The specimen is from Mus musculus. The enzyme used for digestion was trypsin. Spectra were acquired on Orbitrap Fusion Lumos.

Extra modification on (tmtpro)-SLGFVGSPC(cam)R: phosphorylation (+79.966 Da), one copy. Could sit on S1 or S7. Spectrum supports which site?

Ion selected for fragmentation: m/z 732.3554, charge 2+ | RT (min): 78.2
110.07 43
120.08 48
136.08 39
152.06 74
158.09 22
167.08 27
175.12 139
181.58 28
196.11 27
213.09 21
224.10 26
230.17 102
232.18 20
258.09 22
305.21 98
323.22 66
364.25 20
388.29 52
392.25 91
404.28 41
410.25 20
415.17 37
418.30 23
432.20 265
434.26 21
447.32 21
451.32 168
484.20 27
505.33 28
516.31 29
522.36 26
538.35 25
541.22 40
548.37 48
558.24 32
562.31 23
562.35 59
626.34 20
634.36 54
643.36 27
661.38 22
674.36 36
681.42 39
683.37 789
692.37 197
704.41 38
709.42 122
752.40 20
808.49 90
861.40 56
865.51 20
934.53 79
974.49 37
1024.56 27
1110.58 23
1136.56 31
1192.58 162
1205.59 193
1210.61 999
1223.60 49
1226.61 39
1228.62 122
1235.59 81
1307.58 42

Site assignment: S7 ((tmtpro)-SLGFVGS(ph)PC(cam)R). With the modification on S7 there is a fit to b1 at 392.25, b4 at 709.42 and b5 at 808.49; with it on S1 there is not.

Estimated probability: 99%
Identified fragments: 175.12 -> y1 | 432.20 -> y3 | 392.25 -> b1 | 505.33 -> b2 | 562.35 -> b3 | 709.42 -> b4 | 808.49 -> b5 | 865.51 -> b6 | 158.09 -> y1-NH3 | 415.17 -> y3-NH3 | 558.24 -> y5-H3PO4 | 861.40 -> y8-H3PO4 | 974.49 -> y9-H3PO4 | 934.53 -> b7-H3PO4 | 364.25 -> a1 | 681.42 -> a4 | 683.37 -> precursor-H3PO4(2+) | 120.08 -> imm. F | 305.21 -> tag ion